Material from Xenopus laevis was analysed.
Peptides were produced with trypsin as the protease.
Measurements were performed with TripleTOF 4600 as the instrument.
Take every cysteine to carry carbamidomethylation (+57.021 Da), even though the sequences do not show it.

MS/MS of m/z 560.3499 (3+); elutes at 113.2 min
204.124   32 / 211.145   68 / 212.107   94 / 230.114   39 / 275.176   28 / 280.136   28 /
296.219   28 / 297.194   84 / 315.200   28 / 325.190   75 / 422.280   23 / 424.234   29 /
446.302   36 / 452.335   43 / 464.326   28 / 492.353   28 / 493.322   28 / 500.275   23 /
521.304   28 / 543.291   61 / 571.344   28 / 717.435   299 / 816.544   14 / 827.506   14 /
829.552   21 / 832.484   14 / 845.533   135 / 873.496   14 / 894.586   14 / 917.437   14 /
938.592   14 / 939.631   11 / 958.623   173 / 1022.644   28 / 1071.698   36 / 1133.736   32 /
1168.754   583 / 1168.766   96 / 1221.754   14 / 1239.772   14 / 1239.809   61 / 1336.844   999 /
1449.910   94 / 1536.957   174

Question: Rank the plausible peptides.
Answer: AASIPAPLIKPVVFAGK - secure

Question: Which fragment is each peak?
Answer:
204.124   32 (n/a) / 211.145   68 (internal IP) / 212.107   94 (b3-H2O) / 230.114   39 (b3) / 275.176   28 (y3) / 280.136   28 (n/a) /
296.219   28 (n/a) / 297.194   84 (n/a) / 315.200   28 (n/a) / 325.190   75 (b4-H2O) / 422.280   23 (n/a) / 424.234   29 (n/a) /
446.302   36 (n/a) / 452.335   43 (n/a) / 464.326   28 (n/a) / 492.353   28 (n/a) / 493.322   28 (n/a) / 500.275   23 (n/a) /
521.304   28 (y5) / 543.291   61 (n/a) / 571.344   28 (b12-NH3++) / 717.435   299 (y7) / 816.544   14 (n/a) / 827.506   14 (n/a) /
829.552   21 (n/a) / 832.484   14 (n/a) / 845.533   135 (y8) / 873.496   14 (n/a) / 894.586   14 (n/a) / 917.437   14 (n/a) /
938.592   14 (n/a) / 939.631   11 (n/a) / 958.623   173 (y9) / 1022.644   28 (n/a) / 1071.698   36 (y10) / 1133.736   32 (n/a) /
1168.754   583 (y11) / 1168.766   96 (n/a) / 1221.754   14 (n/a) / 1239.772   14 (y12) / 1239.809   61 (n/a) / 1336.844   999 (y13) /
1449.910   94 (y14) / 1536.957   174 (y15)

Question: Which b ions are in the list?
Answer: b3.

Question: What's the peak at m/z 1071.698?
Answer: The peak at m/z 1071.698 is assigned to y10, which represents the last 10 residues (LIKPVVFAGK), charge 1+.

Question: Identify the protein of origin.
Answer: Dihydrolipoamide acetyltransferase component of pyruvate dehydrogenase complex (dbt.L, Q642P5), residues 244 to 260 (other genes whose proteins hold it: 1).

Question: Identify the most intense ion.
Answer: The ion observed at m/z 1336.844 is y13. It represents the last 13 residues (PAPLIKPVVFAGK), charge 1+.